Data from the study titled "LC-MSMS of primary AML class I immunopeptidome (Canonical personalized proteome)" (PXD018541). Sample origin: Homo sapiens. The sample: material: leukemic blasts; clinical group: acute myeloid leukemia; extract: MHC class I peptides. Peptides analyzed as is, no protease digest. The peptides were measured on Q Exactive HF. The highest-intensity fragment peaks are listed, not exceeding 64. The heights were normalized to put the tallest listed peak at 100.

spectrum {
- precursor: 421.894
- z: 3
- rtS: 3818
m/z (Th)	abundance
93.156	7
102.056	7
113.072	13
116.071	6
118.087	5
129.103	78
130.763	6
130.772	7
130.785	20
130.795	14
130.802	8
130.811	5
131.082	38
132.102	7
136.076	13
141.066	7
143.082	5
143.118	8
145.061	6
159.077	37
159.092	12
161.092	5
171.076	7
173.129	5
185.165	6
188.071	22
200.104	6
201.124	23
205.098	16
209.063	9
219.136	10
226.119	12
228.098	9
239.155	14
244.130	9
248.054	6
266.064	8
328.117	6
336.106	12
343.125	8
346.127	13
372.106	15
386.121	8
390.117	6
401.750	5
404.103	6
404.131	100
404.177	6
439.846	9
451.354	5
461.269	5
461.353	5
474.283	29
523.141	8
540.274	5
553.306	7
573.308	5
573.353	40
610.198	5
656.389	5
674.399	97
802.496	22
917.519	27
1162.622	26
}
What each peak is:
a2	131.082
b2-18	141.066
b2	159.077
imm W	159.092
y1	205.098
b3-18	228.098
y6(2+)	401.750
y3	474.283
y9(2+)	553.306
y4	573.353
y5-18	656.389
y5	674.399
y6	802.496
y7	917.519
y10	1162.622
Peptide: TGSTDKTVRLW (very strong, 99%)
Modifications: none
Formula: C55H90N16O18
Monoisotopic mass: 1262.6619 Da
Matched intensity: 39%
Bond coverage: 8 of 10
From protein: TAF5-like RNA polymerase II p300/CBP-associated factor-associated factor 65 kDa subunit 5L (TAF5L, O75529)
Residues the ladder does not order: S3-T4, R9-L10